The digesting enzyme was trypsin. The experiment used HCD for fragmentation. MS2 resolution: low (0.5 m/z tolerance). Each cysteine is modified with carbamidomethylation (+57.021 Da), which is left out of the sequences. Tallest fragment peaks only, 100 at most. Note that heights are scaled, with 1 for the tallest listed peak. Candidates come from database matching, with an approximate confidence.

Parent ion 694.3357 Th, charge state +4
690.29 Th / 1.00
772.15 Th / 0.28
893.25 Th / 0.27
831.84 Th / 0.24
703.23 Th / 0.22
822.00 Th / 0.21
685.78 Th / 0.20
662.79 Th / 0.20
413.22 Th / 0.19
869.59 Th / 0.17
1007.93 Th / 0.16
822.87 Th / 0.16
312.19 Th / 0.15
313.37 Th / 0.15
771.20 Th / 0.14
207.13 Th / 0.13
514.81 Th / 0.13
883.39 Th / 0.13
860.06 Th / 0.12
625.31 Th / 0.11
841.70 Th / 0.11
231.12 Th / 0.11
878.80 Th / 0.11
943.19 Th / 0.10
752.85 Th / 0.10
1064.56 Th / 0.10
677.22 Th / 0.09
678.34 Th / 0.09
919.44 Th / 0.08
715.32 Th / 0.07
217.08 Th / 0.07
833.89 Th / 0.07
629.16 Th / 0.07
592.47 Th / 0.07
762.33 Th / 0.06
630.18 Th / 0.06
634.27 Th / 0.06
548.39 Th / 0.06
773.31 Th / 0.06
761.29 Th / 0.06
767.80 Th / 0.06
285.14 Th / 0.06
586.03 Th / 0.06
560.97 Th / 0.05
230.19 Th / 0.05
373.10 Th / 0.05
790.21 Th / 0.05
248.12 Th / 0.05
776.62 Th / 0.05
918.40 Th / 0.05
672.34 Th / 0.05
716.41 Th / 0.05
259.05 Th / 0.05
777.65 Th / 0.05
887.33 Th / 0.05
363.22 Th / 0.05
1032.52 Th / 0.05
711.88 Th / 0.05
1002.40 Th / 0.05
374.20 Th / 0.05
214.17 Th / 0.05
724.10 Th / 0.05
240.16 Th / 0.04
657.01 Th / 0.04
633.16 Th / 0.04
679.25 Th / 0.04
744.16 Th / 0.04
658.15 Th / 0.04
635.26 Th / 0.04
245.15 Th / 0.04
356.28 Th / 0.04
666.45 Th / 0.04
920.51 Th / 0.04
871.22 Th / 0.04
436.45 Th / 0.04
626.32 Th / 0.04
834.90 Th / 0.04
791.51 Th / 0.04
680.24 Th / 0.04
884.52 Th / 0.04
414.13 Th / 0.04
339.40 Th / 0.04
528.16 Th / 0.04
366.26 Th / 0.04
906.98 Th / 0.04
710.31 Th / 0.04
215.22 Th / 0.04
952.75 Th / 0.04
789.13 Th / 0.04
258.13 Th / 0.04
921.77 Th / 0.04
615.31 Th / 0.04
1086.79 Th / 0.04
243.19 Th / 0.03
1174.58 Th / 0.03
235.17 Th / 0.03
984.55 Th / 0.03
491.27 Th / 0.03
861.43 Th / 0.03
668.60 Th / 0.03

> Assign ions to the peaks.
- 312.19: y2
- 413.22: y3
- 207.13: y3 2+
- 528.16: y4
- 625.31: y5
- 703.23: y11 2+
- 771.20: y12 2+
- 514.81: y12 3+
- 943.19: y15 2+
- 1007.93: y16 2+
- 761.29: b6
- 685.78: b11 2+
- 248.12: a2
- 677.22: b11-H2O 2+ or b11-NH3 2+
- 822.00: y13 2+ or b20 3+
- 414.13: y3 isotope
- 626.32: y5 isotope

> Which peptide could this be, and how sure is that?
QFDEKLEELTHFVRDDFPDTHR
Probability correct: 99%

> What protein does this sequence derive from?
N-acetyl-S-alkylcysteine monooxygenase (cmoO, O34846), residues 130 to 151.

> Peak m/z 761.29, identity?
Assignment for m/z 761.29: b6, i.e. the first 6 residues (QFDEKL), charge 1+.